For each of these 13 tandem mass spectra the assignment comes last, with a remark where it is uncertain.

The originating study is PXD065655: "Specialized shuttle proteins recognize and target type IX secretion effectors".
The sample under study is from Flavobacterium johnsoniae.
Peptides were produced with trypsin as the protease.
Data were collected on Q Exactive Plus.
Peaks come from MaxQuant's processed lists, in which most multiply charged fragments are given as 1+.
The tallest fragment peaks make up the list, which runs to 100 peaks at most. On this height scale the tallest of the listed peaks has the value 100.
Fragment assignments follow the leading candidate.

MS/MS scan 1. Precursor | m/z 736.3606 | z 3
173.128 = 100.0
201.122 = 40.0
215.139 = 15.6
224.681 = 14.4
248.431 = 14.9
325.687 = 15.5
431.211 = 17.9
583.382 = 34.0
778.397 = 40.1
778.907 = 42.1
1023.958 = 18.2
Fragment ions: 201.122 b2+ +IS; 173.128 a2+
Possible peptides:
  ISLSFTTRSC[+57.0215]PPPGGSWGSGR: 0.60

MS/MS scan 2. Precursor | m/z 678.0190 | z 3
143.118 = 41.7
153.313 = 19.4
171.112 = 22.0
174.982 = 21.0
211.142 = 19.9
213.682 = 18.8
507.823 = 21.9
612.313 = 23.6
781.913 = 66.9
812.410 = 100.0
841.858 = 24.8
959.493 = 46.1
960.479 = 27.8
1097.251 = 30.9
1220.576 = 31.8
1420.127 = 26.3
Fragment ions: 812.410 y7+; 959.493 y8+ +F; 1220.576 y10+ +NF; 171.112 b2+ +AV; 143.118 a2+
Possible peptides:
  AVAAGLTDINFFYNVTTSK: 0.60

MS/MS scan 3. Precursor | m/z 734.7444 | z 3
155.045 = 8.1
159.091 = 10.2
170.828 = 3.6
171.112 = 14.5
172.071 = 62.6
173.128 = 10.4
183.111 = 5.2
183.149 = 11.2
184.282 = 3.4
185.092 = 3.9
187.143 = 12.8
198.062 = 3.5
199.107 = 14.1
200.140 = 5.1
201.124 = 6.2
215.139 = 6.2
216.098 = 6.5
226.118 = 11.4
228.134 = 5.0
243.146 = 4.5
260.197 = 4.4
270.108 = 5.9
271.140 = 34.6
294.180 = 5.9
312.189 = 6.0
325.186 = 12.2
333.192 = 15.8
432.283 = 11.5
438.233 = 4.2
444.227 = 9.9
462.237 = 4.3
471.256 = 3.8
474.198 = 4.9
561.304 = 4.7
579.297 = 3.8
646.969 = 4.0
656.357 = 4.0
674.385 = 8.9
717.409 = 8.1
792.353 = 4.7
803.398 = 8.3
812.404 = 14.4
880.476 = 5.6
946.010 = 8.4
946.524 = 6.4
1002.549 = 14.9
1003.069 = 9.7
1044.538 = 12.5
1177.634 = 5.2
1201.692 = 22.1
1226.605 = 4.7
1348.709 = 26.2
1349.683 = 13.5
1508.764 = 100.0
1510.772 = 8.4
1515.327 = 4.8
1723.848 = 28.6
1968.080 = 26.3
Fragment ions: 333.192 y2+ +WK; 462.237 y3+ +E; 561.304 y4+ +V; 674.385 y5+ +L; 1348.709 y11+; 946.010 y16++; 1002.549 y17++ +L; 199.107 b2+ +TP; 312.189 b3+ +L; 1201.692 b11+; 444.227 y3-H2O+; 294.180 b3-H2O+; 656.357 b12-H2O++; 171.112 a2+; 159.091 Imm-W
Possible peptides:
  TPLTISIKPSYQAQLVEWK: 0.90

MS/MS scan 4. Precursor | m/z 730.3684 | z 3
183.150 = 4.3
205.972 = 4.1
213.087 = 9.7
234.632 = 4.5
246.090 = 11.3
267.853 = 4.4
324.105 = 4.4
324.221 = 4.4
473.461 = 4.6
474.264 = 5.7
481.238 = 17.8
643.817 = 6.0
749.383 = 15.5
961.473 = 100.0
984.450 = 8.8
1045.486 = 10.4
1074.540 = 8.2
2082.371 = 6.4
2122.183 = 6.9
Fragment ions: 474.264 y4+; 749.383 y6+ +FQ; 961.473 y8+ +PD; 481.238 y8++; 1074.540 y9+ +I; 246.090 b2+ +MN; 984.450 b9-H2O+; 213.087 internal-PD
Possible peptides:
  MNPNTTLETLIPDFQGIER: 0.90

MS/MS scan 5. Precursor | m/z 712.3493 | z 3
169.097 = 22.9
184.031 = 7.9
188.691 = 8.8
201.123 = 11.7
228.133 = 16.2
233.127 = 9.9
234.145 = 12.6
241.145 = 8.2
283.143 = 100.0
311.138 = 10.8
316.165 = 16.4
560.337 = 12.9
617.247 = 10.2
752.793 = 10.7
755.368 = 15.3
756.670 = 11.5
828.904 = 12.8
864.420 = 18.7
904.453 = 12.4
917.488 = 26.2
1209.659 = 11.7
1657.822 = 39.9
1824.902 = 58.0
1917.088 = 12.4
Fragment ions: 234.145 y2+ +SK; 560.337 y5+ +VLN; 917.488 y8+ +EVE; 755.368 y13++; 828.904 y14++ +F; 864.420 y15++ +A; 1824.902 y16+ +P; 311.138 b2+ +YF; 283.143 a2+; 169.097 internal-PA; 228.133 internal-LN; 316.165 internal-FPA
Possible peptides:
  YFPAFADDYKEVEVLNSK: 0.90

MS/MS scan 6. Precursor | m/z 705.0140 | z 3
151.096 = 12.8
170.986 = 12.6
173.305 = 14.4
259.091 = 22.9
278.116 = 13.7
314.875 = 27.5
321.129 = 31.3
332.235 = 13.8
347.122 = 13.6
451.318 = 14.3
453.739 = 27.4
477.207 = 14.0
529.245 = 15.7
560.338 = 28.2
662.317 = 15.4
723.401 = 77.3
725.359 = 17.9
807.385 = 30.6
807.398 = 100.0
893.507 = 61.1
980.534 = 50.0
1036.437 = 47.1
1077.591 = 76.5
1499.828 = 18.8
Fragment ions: 560.338 y5+; 723.401 y6+ +Y; 893.507 y8+ +GL; 980.534 y9+ +S; 1077.591 y10+ +P; 1036.437 b11+
Possible peptides:
  GPAGFM[+15.9949]LSSGDPSGLYNVVTK: 0.90

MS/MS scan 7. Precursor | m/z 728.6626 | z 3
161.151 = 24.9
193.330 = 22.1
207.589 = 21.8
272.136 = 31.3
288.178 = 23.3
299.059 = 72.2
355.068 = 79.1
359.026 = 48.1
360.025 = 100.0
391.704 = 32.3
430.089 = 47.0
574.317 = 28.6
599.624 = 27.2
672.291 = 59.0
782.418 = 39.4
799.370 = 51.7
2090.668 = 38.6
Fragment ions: 574.317 y4+; 782.418 y6+ +HA; 391.704 y6++; 799.370 y14++
Possible peptides:
  AVGPDM[+15.9949]SENEADGIHAYVHR: 0.60

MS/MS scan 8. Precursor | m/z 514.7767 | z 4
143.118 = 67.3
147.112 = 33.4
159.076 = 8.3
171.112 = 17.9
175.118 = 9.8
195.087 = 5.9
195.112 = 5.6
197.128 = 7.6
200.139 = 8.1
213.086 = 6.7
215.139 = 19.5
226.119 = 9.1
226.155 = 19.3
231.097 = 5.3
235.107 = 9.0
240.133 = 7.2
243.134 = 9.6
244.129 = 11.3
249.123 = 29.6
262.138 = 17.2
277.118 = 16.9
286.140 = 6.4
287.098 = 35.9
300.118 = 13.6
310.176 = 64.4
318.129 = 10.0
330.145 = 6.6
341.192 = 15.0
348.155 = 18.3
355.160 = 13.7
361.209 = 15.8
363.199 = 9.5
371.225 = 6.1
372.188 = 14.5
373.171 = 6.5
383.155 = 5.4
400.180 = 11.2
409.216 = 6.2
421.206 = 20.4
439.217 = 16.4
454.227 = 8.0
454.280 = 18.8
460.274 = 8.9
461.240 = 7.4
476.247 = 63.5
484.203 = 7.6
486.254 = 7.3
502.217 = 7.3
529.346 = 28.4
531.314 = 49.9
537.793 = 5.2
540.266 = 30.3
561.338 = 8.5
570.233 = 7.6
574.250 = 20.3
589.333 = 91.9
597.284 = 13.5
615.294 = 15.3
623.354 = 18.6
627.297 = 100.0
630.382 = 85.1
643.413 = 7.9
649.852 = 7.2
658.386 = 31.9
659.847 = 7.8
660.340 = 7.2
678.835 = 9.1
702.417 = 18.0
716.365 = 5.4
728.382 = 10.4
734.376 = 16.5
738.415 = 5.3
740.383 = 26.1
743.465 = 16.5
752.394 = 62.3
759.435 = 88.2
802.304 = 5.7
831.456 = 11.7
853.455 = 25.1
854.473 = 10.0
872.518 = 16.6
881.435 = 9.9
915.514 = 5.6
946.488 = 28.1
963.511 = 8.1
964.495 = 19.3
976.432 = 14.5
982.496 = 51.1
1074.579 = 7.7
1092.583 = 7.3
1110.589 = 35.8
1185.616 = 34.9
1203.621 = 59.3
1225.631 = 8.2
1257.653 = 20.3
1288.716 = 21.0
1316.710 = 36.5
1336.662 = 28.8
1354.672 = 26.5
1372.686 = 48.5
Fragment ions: 147.112 y1+ +K; 310.176 y2+ +Y; 439.217 y3+ +E; 540.266 y4+ +T; 627.297 y5+ +S; 740.383 y6+ +L; 853.455 y7+ +I; 982.496 y8+ +E; 1110.589 y9+ +K; 1225.631 y10+ +D; 409.216 y10+++; 1354.672 y11+ +E; 734.376 y12++ +L; 964.495 y16++; 226.155 b2+ +KP; 476.247 b4+ +SY; 589.333 b5+ +I; 702.417 b6+ +L; 831.456 b7+ +E; 946.488 b8+ +D; 1074.579 b9+ +K; 537.793 b9++; 1203.621 b10+ +E; 1316.710 b11+ +I; 421.206 y3-H2O+; 1092.583 y9-H2O+; 1336.662 y11-H2O+; 1185.616 b10-H2O+; 649.852 b11-H2O++; 561.338 a5+; 1288.716 a11+; 213.086 internal-TE-H2O; 215.139 internal-LE-CO; 231.097 internal-TE; 243.134 internal-LE; 244.129 internal-DK; 300.118 internal-STE-H2O; 318.129 internal-STE; 330.145 internal-PSY-H2O; 348.155 internal-PSY; 355.160 internal-EDK-H2O; 371.225 internal-KEI; 373.171 internal-EDK; 461.240 internal-PSYI; 486.254 internal-LEDK
Possible peptides:
  KPSYILEDKEILSTEYK: 0.99

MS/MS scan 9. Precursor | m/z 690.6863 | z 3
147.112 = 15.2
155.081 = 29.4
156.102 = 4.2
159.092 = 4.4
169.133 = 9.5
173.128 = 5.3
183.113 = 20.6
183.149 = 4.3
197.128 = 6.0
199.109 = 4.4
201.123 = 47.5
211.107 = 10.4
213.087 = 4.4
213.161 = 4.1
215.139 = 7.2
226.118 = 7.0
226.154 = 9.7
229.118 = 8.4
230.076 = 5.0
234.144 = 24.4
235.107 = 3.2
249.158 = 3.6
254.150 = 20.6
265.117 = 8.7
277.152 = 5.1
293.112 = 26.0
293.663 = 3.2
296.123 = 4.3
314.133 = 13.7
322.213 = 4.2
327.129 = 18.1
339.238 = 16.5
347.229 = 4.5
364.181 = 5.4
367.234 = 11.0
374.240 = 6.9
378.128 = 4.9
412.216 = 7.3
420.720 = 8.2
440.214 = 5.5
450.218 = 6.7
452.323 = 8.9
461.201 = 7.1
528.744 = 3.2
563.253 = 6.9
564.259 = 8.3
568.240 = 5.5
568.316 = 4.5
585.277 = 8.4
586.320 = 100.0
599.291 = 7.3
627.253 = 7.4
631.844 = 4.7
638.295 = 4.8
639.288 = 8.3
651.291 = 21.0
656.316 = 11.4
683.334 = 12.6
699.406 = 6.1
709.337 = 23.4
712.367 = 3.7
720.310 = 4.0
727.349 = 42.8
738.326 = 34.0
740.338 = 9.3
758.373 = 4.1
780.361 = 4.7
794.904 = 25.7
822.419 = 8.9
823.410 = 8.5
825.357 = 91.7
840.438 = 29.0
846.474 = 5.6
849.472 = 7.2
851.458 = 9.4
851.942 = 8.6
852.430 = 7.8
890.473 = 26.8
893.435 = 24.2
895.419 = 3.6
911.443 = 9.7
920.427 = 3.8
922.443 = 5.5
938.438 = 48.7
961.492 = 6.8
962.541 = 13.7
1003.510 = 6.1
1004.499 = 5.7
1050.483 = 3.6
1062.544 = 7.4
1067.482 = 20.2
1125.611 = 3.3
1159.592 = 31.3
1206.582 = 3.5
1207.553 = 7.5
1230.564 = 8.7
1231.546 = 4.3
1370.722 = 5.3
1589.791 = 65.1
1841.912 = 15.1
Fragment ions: 147.112 y1+ +K; 374.240 y3+ +NI; 586.320 y5+ +PD; 293.663 y5++; 699.406 y6+ +I; 846.474 y7+ +F; 961.492 y8+ +D; 1062.544 y9+ +T; 1159.592 y10+ +P; 1841.912 y17+; 229.118 b2+ +EV; 911.443 b9+; 568.316 y5-H2O+; 211.107 b2-H2O+; 780.361 b8-H2O+; 893.435 b9-H2O+; 1206.582 b12-H2O+; 1207.553 b12-NH3+; 201.123 a2+; 230.076 internal-DGG; 296.123 internal-PTD-H2O; 314.133 internal-PTD; 327.129 internal-PDN; 339.238 internal-KPI; 440.214 internal-IPDN; 461.201 internal-PTDF
Possible peptides:
  EVDGGDKPIPTDFIPDNIK: 0.99

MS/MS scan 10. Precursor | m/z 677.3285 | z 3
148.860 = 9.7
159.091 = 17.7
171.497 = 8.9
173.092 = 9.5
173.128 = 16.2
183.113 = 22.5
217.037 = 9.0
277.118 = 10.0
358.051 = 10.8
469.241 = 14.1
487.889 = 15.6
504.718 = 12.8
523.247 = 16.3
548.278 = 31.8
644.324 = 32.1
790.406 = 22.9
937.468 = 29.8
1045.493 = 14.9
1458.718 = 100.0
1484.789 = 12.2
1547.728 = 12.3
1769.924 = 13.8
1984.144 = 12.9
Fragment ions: 937.468 y7+; 469.241 b5+; 159.091 Imm-W
Possible peptides:
  GEKGPLSM[+15.9949]NYWVLDYNK: 0.60

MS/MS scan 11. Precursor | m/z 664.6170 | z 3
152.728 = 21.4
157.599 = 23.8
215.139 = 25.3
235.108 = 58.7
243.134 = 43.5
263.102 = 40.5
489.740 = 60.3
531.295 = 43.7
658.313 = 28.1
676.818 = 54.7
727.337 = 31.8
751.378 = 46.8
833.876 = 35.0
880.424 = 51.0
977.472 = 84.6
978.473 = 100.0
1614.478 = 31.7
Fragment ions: 676.818 y12++; 727.337 y13++ +T; 263.102 b2+ +FD; 235.108 a2+
Possible peptides:
  FDEM[+15.9949]TAEEKADM[+15.9949]FNGPK: 0.60

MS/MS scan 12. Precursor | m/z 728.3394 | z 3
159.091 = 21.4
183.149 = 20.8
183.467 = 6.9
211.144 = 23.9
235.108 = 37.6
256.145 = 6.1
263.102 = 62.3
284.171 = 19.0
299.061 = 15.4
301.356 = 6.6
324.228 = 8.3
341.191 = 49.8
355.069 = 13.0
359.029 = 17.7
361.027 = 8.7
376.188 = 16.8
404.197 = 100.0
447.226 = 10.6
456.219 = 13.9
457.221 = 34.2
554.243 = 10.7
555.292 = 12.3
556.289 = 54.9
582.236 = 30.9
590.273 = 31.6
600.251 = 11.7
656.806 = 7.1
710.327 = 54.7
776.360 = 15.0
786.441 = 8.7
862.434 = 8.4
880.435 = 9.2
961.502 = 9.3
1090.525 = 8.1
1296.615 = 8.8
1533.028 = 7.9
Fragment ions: 404.197 y3+ +PC[+57.0215]K; 590.273 y4+ +W; 776.360 y5+ +W; 1090.525 y9+; 263.102 b2+ +DF; 376.188 b3+ +I; 447.226 b4+ +A; 235.108 a2+; 159.091 Imm-W
Possible peptides:
  DFIATSC[+57.0215]QGLGASVWWPC[+57.0215]K: 0.90

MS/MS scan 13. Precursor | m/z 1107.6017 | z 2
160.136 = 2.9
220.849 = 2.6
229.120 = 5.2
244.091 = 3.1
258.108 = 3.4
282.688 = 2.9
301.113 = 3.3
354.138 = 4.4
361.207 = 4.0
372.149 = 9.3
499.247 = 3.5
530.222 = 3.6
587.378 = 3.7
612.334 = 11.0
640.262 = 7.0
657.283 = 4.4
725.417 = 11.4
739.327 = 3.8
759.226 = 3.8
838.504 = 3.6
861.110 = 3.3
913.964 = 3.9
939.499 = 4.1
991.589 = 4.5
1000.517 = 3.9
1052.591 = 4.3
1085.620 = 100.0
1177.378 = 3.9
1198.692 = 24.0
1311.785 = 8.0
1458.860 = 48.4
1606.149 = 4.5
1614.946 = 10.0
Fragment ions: 361.207 y3+ +VDK; 587.378 y5+ +II; 1085.620 y10+; 1198.692 y11+ +I; 1311.785 y12+ +I; 1458.860 y13+ +F; 1614.946 y15+ +GV; 229.120 b2+ +VE; 657.283 b6+; 640.262 b6-NH3+; 739.327 b7-NH3+; 244.091 internal-NE; 258.108 internal-EQ; 301.113 internal-NEG; 354.138 internal-EQN-H2O; 372.149 internal-EQN; 499.247 internal-PSSVQ; 612.334 internal-PSSVQI
Possible peptides:
  VEQNEGVFIIPSSVQIIVDK: 0.90